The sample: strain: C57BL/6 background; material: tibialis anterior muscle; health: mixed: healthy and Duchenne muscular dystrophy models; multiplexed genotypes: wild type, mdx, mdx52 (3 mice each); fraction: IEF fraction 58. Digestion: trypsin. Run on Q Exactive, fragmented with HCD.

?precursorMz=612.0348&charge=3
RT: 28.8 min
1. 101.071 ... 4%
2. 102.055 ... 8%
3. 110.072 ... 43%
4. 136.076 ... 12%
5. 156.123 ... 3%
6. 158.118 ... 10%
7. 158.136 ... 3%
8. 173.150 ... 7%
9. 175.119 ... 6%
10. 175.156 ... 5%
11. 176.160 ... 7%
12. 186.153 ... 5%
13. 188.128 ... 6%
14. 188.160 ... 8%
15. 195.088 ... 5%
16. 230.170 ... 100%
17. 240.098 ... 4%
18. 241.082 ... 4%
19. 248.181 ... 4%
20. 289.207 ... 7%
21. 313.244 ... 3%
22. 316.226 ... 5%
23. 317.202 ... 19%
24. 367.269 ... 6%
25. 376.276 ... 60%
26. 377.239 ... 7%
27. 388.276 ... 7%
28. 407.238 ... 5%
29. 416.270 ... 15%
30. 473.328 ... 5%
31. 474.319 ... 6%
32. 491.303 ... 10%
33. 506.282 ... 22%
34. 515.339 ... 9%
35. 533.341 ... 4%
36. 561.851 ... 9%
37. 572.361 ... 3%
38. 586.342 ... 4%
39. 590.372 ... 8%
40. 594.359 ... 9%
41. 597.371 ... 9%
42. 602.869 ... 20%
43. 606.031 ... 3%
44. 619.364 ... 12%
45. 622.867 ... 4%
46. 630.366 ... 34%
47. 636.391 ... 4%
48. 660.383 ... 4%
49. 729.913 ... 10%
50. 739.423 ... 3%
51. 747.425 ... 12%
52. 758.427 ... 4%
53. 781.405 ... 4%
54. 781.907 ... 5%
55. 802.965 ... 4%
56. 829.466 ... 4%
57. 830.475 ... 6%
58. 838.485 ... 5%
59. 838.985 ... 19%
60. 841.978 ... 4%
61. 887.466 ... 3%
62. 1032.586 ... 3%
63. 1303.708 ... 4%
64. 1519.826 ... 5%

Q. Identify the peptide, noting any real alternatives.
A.
- [TMT6plex]-SVVDQEK[TMT6plex]VDK[TMT6plex] | 99%

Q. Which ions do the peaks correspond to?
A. 376.276 [y1+], 491.303 [y2+], 590.372 [y3+], 474.319 [y4++], 602.869 [y6++], 660.383 [y7++], 317.202 [b1+], 416.270 [b2+], 515.339 [b3+], 630.366 [b4+], 758.427 [b5+], 887.466 [b6+], 622.867 [b7++], 729.913 [b9++], 572.361 [y3-H2O+], 594.359 [y6-NH3++], 289.207 [a1+], 388.276 [a2+], 606.031 [p-H2O+++], 101.071 [immonium Q], 102.055 [immonium E], 230.170 [tag ion]

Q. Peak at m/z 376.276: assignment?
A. m/z: 376.276 | Ion: y1+ | Description: the last residue (K), charge 1+